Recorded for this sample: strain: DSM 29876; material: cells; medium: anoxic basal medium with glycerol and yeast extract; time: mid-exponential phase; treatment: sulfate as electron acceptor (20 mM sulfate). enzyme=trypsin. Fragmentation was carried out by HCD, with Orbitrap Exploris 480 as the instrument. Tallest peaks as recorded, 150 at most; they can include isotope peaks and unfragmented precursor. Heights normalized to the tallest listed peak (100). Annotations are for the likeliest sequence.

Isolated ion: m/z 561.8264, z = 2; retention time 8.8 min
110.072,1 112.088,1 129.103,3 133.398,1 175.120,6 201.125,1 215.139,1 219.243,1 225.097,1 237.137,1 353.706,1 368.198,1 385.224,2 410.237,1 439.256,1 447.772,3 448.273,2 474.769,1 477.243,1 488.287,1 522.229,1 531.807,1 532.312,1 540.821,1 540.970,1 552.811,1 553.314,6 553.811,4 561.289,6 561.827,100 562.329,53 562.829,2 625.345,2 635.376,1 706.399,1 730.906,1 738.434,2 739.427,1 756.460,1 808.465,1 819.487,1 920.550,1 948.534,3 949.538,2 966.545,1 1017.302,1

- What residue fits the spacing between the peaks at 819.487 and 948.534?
  For a gap of 129.047, the match is glutamate (E), with residue mass 129.043.

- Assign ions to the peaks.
  y1 +R 175.120, y4 +ALE 488.287, y5 +H 625.345, y6 +L 738.434, y7^2 +R 447.772, b3 +VER 385.224, b5 +LH 635.376, b6 +A 706.399, b6^2 353.706, b7 +L 819.487, b8 +E 948.534, b8^2 474.769, y7-NH3^2 439.256, b3-NH3 368.198, a2 201.125, parent-H2O^2 552.811, parent-NH3^2 553.314, parent^2 561.827, immonium H 110.072, immonium R-NH3 112.088, y7^2 13C 448.273, parent-NH3^2 13C 553.811, parent^2 13C 562.329, parent^2 13C2 562.829, b8 13C 949.538

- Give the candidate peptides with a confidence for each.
  - VERLHALER: 0.99

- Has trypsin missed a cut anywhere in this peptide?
  Yes, 1: after R3.

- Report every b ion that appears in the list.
  b3, b5, b6, b7 and b8.

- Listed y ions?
  y1, y4, y5, y6 and y7.

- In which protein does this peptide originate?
  Small ribosomal subunit protein uS2 (rpsB, A0A8S0Y3Y4), residues 111 to 119.